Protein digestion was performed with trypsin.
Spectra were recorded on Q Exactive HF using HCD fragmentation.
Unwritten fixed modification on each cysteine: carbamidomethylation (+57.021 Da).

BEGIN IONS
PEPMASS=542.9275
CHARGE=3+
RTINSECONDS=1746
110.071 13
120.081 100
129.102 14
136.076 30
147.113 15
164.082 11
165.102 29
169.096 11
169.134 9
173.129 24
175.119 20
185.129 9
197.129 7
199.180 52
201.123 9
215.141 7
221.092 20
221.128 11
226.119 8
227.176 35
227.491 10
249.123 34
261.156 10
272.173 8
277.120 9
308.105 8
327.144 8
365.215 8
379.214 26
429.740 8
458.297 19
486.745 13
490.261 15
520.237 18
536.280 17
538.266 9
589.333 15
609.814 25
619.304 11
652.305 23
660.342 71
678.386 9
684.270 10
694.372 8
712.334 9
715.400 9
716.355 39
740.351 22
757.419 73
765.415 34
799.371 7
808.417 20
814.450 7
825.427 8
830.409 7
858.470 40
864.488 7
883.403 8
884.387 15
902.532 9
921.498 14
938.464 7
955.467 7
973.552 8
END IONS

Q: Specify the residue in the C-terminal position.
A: It is arginine (R).

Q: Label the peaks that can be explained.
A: 175.119 is y1 +R; 272.173 is y2 +P; 486.745 is y8^2+; 536.280 is y9^2+ +V; 609.814 is y10^2+ +F; 660.342 is y11^2+ +T; 740.351 is y12^2+ +C; 308.105 is b2 +FC; 955.467 is y8-NH3; 120.081 is immonium F

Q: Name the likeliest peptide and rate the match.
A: FCTFVQEAESRPR
Confidence in the match: 99%
Other possibilities: none

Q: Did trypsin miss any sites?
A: No missed cleavages.

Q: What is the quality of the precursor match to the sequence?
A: A theoretical m/z of 542.9280 puts the error at -0.8 ppm.

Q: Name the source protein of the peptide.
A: Rho guanine nucleotide exchange factor 1 (ARHGEF1, A0AAA9TE39), residues 664 to 676.

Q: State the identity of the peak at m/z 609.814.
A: Peak m/z 609.814 -> y10^2+: the last 10 residues (FVQEAESRPR), charge 2+.